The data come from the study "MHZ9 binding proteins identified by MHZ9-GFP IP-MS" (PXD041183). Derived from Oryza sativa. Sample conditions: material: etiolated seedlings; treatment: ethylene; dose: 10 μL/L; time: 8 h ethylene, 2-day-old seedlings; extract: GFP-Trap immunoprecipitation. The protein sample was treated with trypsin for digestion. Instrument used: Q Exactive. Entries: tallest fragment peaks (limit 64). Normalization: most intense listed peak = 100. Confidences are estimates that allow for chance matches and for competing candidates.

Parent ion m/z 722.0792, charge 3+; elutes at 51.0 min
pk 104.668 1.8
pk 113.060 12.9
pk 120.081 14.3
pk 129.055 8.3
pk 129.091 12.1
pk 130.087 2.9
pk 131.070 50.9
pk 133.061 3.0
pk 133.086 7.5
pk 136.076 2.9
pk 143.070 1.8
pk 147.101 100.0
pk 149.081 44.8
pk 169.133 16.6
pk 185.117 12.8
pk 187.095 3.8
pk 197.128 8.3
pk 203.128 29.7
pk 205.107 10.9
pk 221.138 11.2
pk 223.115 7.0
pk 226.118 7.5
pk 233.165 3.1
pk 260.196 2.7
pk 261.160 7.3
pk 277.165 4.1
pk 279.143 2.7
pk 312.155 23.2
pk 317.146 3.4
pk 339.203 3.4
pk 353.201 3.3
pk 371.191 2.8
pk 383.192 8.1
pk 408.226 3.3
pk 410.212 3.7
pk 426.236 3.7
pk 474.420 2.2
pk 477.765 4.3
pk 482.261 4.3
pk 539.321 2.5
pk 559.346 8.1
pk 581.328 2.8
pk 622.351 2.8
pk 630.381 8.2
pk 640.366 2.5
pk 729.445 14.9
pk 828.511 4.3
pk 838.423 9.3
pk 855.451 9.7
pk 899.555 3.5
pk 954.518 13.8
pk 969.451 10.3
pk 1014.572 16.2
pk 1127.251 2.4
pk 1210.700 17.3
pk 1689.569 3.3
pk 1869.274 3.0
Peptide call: PQLSLTTNVPVDAVVAADIIK - near certain, 99%
Modified residues: none
Elemental formula: C97H166N24O31
Theoretical neutral mass: 2163.2151 Da
Share of listed intensity explained: 31%
Cleavages seen: 14 of 20
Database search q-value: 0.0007
Protein's organism: Oryza sativa
Neutral mass: 2163.216 Da
Stretches of unproven order: P1-Q2, T7-N8, P10-V11, A17-I19, I20-K21
Peak assignments: 312.155 is PVD internal | 1210.700 is y(12) | 1014.572 is y(10) | 729.445 is y(7) | 954.518 is b(9) | 855.451 is b(8) | 838.423 is b(8)-NH3 | 630.381 is y(6) | 559.346 is y(5) | 383.192 is PVDA internal | 226.118 is b(2) | 828.511 is y(8) | 482.261 is PVDAV internal | 426.236 is b(4) | 899.555 is y(9) | 339.203 is b(3) | 317.146 is TTN internal | 408.226 is b(4)-H2O | 130.087 is y(1)-NH3 | 622.351 is b(6)-H2O | 371.191 is AADI internal | 581.328 is PVDAVV internal | 260.196 is y(2) | 539.321 is b(5) | 640.366 is b(6)